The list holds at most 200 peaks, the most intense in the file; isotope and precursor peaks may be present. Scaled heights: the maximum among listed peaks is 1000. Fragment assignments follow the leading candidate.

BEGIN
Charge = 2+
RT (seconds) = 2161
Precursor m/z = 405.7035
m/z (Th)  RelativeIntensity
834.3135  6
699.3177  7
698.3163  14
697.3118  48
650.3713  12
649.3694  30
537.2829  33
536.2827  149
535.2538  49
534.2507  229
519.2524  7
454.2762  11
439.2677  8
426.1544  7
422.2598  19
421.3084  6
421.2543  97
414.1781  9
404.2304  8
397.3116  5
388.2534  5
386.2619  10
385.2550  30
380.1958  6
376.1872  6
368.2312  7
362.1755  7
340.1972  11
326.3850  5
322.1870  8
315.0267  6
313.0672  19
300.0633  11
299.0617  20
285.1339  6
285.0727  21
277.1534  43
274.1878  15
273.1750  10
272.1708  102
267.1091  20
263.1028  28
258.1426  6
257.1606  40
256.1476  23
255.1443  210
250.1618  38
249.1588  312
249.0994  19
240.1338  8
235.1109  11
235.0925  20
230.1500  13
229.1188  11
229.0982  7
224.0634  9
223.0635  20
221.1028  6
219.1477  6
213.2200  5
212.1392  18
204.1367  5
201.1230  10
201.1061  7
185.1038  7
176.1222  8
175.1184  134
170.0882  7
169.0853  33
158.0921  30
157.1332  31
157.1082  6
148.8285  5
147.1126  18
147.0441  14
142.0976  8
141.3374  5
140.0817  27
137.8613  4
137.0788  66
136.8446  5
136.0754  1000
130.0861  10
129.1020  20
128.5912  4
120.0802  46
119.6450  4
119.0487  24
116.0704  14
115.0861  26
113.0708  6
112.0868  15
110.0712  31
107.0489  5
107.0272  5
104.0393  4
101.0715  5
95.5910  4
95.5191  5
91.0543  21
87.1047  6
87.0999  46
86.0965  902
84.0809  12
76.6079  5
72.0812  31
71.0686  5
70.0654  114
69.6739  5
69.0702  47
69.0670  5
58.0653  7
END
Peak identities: 147.1126 [y1 +K] | 534.2507 [y5] | 697.3118 [y6 +Y] | 277.1534 [b2 +LY] | 129.1020 [y1-H2O] | 130.0861 [y1-NH3] | 258.1426 [y2-H2O] | 249.1588 [a2] | 84.0809 [imm. K-NH3] | 86.0965 [imm. L/I] | 136.0754 [imm. Y] | 87.0999 [imm. L/I iso1] | 137.0788 [imm. Y iso1] | 250.1618 [a2 iso1] | 535.2538 [y5 iso1] | 698.3163 [y6 iso1] | 699.3177 [y6 iso2]
Assignment: LYNGSEK
How sure: 75%
Observed mass: 809.392 Da

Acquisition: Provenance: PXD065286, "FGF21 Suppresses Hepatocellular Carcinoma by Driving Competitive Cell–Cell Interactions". Biological source: Canis lupus familiaris. Experimental condition: strain: MDCK; material: cells; genotype: FLAG-tagged ASK1 stable expression with tetracycline-inducible Scrib shRNA; extract: biotin switch, anti-FLAG immunoprecipitation of ASK1, trypsin digest. Enzyme used for proteolysis: trypsin. MS used: Q Exactive.